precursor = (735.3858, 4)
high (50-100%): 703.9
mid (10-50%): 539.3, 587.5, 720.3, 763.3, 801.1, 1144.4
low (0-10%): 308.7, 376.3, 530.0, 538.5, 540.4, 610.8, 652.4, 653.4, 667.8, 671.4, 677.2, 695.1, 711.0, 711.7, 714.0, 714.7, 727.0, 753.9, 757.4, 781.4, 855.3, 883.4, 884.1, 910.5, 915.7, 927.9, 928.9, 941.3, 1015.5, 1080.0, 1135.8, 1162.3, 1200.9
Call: [+229.1629]-DRDLVTEDTGVRNEAQEEIYK[+229.1629] (very strong, 99%)
Modifications: a TMT 6/10/11-plex tag on the N-terminus and a TMT 6/10/11-plex tag on K21
Formula: C119[13C]8H206N32[15N]2O45
Calculated monoisotopic mass: 2937.5085 Da
Error: +1.9 ppm
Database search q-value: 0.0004
Protein's organism: Homo sapiens
Annotation:
308.7: b3++
376.3: y1
539.3: y2
540.4: y2 M+1
587.5: b8++
652.4: y3
653.4: y3 M+1
720.3: b17+++
763.3: b18+++ or y4-H2O
781.4: y4
801.1: b19+++
883.4: y13++
910.5: y5
915.7: b14++
1144.4: b18++
1162.3: y18++
1200.9: b19++

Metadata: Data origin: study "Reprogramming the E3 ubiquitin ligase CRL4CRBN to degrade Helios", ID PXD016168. Source organism: Homo sapiens. Sample details: run type: fraction series; strain: Jurkat; material: cells; health: T-cell acute lymphoblastic leukemia cell line; time: 4 hours; tmt channels: vehicle (DMSO) x3, ALV1 1 µM, ALV2 1 µM; fraction: 2. The proteins underwent trypsin digestion. The fragmentation method was CID, and the measurements were made on Orbitrap Fusion Lumos. Fragment m/z values are accurate only to about 0.5.